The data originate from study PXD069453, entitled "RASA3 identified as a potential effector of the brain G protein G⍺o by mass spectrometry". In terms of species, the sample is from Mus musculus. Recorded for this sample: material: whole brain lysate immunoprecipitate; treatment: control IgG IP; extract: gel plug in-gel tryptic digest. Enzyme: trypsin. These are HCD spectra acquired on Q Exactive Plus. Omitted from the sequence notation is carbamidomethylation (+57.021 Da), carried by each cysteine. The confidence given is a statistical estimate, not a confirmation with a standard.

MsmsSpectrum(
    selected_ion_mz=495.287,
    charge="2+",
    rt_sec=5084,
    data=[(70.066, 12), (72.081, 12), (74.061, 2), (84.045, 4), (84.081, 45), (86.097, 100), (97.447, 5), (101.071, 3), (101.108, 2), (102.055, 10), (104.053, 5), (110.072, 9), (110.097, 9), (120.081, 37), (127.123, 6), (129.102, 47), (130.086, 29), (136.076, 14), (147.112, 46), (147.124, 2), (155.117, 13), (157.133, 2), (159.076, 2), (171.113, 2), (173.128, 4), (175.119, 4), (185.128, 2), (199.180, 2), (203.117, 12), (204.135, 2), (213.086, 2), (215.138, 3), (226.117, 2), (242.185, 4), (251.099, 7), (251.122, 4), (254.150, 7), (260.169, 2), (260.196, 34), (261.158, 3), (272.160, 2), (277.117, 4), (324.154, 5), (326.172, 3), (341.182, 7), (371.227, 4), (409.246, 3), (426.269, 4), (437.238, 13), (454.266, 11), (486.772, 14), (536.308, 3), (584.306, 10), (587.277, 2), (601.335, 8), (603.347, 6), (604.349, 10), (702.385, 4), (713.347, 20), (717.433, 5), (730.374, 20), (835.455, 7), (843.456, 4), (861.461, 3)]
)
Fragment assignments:
147.112  y1
260.196  y2
536.308  y4
835.455  y7
155.117  b1
341.182  b3
454.266  b4
601.335  b5
730.374  b6
843.456  b7
129.102  y1-H2O
130.086  y1-NH3
242.185  y2-H2O
371.227  y3-H2O
324.154  b3-NH3
437.238  b4-NH3
584.306  b5-NH3
713.347  b6-NH3
127.123  a1
426.269  a4
702.385  a6
486.772  p-NH3^2
261.158  int(IF)
277.117  int(FE)
84.045  imm. E-H2O
84.081  imm. K-NH3
86.097  imm. L/I
101.108  imm. K
102.055  imm. E
120.081  imm. F
Interpretation: [Delta:H(2)C(2)]-KGEIFELK
P(correct): 0.90
Alternative assignments: none found
Mods: an acetaldehyde adduct on the N-terminus
Monoisotopic mass: 988.5593 Da
Matched intensity: 76%
Cleavages seen: 6 of 7